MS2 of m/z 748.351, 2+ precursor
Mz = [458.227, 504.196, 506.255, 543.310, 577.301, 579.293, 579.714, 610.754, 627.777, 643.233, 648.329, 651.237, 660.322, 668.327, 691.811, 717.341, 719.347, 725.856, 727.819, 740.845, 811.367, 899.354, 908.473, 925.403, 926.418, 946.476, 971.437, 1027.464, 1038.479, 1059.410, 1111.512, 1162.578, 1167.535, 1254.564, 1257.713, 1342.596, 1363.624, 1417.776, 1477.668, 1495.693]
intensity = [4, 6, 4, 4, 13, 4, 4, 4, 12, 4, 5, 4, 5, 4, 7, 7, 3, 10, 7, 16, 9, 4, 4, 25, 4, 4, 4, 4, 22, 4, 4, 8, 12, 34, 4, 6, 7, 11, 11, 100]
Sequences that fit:
#1 LQSEINM(+31.99)AATETR (prob. 0.90)
PTMs: dioxidation on M7
Matched intensity: 37%
Cleavages seen: 9 of 12
Species: Homo sapiens
Precursor neutral mass: 1494.687 Da
Labelled peaks: 506.26: y4, 577.30: y5, 648.33: y6, 811.37: y7, 925.40: y8, 1038.48: y9, 1167.54: y10, 1254.56: y11, 627.78: y11^2+, 691.81: y12^2+, 458.23: b4, 668.33: b6-NH3

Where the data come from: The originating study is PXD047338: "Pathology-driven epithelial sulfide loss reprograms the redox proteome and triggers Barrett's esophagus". The sample is from Homo sapiens. Proteolysis: trypsin. The mass spectrometer was timsTOF Pro 2.